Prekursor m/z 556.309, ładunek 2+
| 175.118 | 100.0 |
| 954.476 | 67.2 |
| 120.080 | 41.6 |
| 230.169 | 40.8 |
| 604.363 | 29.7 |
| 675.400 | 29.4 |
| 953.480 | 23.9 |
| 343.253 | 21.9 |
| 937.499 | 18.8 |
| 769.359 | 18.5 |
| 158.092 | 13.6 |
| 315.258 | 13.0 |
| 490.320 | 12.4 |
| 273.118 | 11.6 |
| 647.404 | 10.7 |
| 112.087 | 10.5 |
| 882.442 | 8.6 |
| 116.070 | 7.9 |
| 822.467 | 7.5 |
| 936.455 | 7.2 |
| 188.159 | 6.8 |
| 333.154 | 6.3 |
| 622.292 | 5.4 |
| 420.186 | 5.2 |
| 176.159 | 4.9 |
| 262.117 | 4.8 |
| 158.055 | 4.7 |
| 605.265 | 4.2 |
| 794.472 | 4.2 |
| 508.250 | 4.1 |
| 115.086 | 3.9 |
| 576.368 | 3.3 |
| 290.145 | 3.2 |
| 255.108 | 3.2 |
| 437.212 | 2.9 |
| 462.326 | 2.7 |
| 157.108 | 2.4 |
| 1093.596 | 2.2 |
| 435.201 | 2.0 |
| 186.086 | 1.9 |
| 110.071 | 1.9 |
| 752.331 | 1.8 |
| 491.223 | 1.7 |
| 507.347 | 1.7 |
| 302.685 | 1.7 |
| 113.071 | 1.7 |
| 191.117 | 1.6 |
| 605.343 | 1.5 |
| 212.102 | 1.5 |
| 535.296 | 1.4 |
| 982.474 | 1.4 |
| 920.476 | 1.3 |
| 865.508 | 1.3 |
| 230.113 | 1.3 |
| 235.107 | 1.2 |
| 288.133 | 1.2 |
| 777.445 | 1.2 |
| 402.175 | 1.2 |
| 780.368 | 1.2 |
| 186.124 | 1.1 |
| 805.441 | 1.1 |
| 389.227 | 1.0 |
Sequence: [+229.1629]-LFNAFDR [almost certain]
Chemical formula: C49[13C]4H79N12[15N]O13
Calculated mass: 1110.6025 Da
Share of listed intensity explained: 72%
Bond coverage: 6 of 6
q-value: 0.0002
Precursor neutral mass: 1110.603 Da
Matched peaks:
  112.087 imm R-NH3
  120.080 imm F
  157.108 y1-H2O
  158.092 y1-NH3
  175.118 y1
  186.086 internal NA
  230.169 cleaved tag
  262.117 internal FN
  273.118 y2-NH3
  290.145 y2
  315.258 a1
  333.154 internal FNA
  343.253 b1
  420.186 y3-NH3
  437.212 y3
  462.326 a2
  490.320 b2
  491.223 y4-NH3
  508.250 y4
  576.368 a3
  604.363 b3
  605.265 y5-NH3
  622.292 y5
  647.404 a4
  675.400 b4
  752.331 y6-NH3
  769.359 y6
  794.472 a5
  805.441 b5-NH3
  822.467 b5
  920.476 b6-NH3
  937.499 b6

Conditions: Organism(s): Nematostella vectensis. The peptides come from proteins digested with trypsin. The experiment used Q Exactive as its mass spectrometer.